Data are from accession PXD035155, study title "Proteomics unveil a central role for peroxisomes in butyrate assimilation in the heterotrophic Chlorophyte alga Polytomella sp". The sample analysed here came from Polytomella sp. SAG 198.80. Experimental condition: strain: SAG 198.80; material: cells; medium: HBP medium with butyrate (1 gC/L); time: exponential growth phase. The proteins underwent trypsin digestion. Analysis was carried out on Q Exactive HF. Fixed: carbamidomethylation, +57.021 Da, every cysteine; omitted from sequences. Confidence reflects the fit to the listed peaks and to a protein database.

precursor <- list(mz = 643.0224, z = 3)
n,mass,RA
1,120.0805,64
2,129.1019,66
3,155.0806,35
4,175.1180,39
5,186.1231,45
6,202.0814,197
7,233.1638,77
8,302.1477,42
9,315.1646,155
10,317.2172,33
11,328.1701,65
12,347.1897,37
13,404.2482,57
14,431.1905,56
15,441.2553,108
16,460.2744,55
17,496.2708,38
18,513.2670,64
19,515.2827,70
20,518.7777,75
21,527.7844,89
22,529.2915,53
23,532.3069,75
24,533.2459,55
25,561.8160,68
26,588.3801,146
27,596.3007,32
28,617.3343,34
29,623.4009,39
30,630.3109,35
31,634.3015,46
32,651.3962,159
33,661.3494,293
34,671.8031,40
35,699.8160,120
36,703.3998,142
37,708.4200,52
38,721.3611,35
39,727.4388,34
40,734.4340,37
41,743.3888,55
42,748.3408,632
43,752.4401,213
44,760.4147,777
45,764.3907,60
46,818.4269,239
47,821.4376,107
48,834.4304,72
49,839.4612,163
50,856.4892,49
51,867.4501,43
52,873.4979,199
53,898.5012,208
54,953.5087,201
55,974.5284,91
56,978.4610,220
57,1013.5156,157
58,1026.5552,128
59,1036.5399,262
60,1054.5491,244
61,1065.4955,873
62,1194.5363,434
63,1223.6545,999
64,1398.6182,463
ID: GNRIPLTSNTIVEQSLGK
Reliability: near certain, 99%
Runners-up: -
PTMs: none; Formula: C82H143N25O28; Theoretical neutral mass: 1926.0534 Da; Mass error: -4.2 ppm; Bonds covered: 12 of 17; Protein: 60S ribosomal protein L7 (PPAR00522_LOCUS6996, A0A7S0YHE6); Neutral mass: 1926.045 Da; Residues the ladder does not order: G1-R3, P5-L6, L16-K18
Fragment assignments: 760.41 -> y(7); 661.35 -> y(6); 1036.54 -> b(10)-18; 1054.55 -> b(10); 752.44 -> b(7); 953.51 -> b(9); 873.50 -> y(8); 839.46 -> b(8); 651.40 -> b(6); 441.26 -> b(4); 527.78 -> b(10)(2+); 518.78 -> b(10)-18(2+); 532.31 -> y(5); 515.28 -> y(5)-17; 129.10 -> y(1)-18; 328.17 -> b(3); 513.27 -> PLTSN internal; 404.25 -> y(4); 743.39 -> y(7)-17; 186.12 -> y(2)-18; 734.43 -> b(7)-18; 317.22 -> y(3)
Probably mixed in: SNLLPGFESCDDATIKR, charge 3, m/z 641.64; its peaks: 175.12 -> y(1); 202.08 -> b(2); 315.16 -> b(3); 588.38 -> y(5); 978.46 -> y(8); 1065.50 -> y(9); 1194.54 -> y(10); 1398.62 -> y(12)